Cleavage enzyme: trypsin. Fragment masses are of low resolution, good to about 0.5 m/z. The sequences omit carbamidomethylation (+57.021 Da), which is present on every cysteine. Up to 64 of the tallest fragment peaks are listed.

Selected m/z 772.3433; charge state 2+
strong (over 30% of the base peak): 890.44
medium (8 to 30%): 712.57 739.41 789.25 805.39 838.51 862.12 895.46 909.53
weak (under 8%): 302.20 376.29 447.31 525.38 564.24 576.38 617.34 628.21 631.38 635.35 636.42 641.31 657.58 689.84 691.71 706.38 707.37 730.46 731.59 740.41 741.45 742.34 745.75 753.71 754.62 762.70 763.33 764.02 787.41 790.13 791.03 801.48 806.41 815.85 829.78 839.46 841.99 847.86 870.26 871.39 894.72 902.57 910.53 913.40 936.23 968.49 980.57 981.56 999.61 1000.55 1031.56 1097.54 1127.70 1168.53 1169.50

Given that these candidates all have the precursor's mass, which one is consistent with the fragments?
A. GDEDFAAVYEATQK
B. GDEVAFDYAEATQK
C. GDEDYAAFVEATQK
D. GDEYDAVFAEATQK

GDEDFAAVYEATQK, option A.

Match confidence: 0.99
Ion assignments:
376.29: y3 +TQK
447.31: y4 +A
576.38: y5 +E
739.41: y6 +Y
838.51: y7 +V
909.53: y8 +A
980.57: y9 +A
302.20: b3 +GDE
564.24: b5 +DF
635.35: b6 +A
706.38: b7 +A
805.39: b8 +V
968.49: b9 +Y
1097.54: b10 +E
1168.53: b11 +A
617.34: b6-18
787.41: b8-18
636.42: b6 isotope
707.37: b7 isotope
740.41: y6 isotope
806.41: b8 isotope
839.46: y7 isotope
910.53: y8 isotope
981.56: y9 isotope
1169.50: b11 isotope